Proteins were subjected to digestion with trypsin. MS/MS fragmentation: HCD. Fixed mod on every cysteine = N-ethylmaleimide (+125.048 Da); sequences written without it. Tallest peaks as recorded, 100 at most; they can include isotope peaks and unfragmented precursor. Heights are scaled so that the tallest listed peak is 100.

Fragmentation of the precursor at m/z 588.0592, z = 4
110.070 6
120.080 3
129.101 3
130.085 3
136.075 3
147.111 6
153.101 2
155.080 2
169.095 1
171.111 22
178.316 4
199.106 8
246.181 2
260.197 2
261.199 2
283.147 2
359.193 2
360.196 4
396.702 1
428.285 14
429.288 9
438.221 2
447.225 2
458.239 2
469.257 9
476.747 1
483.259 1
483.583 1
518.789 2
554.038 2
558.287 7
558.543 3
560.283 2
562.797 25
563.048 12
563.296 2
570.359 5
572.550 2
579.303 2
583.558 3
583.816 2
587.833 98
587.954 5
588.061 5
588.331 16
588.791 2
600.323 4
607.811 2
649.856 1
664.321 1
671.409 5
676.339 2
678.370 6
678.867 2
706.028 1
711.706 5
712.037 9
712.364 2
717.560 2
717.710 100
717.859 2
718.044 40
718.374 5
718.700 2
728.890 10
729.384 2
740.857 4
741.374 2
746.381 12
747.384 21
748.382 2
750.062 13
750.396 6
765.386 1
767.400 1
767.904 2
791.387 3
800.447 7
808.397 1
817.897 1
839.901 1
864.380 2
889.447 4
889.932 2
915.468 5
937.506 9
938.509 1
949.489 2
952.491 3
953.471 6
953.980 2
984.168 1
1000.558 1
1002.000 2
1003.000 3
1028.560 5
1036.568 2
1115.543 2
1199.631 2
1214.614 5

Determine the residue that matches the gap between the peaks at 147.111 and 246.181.
Observed difference: 99.070. Matching residue: valine (V). Residue mass: 99.068.

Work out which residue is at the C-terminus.
Lysine (K).

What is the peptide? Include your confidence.
TPPRPDTQTGVYVHETPVQVK - high

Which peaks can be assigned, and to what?
y1 (147.111), y2 (246.181), y5 (570.359), y6 (671.409), y7 (800.447), y8 (937.506), y8^2 (469.257), y9 (1036.568), y9^2 (518.789), y10 (1199.631), y10^2 (600.323), y11^2 (649.856), y12^2 (678.370), y13^2 (728.890), y17^2 (949.489), y19^3 (717.710), y20^3 (750.062), y20^4 (562.797), b2 (199.106), b7 (765.386), b8^2 (447.225), b15^2 (839.901), b15^3 (560.283), y1-H2O (129.101), y1-NH3 (130.085), b7-H2O (747.384), b8-H2O^2 (438.221), a2 (171.111), precursor-H2O^4 (583.558), precursor^4 (588.061), imm H (110.070), imm Y (136.075), y20^4 isotope (563.048), y20^4 2nd isotope (563.296), y12^2 isotope (678.867), y19^3 isotope (718.044), y19^3 2nd isotope (718.374), b7-H2O isotope (748.382), y20^3 isotope (750.396), y8 isotope (938.509)